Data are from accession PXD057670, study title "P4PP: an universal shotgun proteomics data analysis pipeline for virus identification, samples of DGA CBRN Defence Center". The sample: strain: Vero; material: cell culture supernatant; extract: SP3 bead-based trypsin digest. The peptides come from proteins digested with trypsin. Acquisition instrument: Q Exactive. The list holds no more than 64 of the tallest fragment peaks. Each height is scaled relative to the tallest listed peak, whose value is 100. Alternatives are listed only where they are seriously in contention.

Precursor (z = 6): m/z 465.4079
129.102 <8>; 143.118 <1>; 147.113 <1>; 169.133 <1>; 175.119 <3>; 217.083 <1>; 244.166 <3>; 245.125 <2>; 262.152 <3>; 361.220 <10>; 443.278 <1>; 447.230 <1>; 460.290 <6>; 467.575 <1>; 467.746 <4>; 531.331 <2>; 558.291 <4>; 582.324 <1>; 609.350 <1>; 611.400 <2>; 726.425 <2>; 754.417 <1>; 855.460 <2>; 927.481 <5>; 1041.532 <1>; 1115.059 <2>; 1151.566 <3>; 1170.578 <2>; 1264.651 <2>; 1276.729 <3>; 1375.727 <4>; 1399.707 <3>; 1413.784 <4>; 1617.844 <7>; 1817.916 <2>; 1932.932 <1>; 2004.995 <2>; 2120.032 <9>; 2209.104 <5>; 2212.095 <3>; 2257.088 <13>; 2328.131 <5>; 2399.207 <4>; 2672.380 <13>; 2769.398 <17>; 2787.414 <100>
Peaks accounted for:
ion	m/z
y1	175.119
y2-NH3	245.125
y2	262.152
y3	361.220
y4	460.290
y5	531.331
p 5+	558.291
y11 2+	582.324
a7	726.425
b7	754.417
b8	855.460
b10	1041.532
b11	1170.578
y12	1276.729
y13	1413.784
y15	1617.844
y17	1817.916
y18	1932.932
b20	2120.032
y21-H2O	2212.095
b21	2257.088
b22	2328.131
y25	2672.380
p	2787.414
Candidate: DGTRKPVTDAETCHLARGPNHAVVSR - 75%; else none of these - 25%
Precursor neutral mass: 2786.404 Da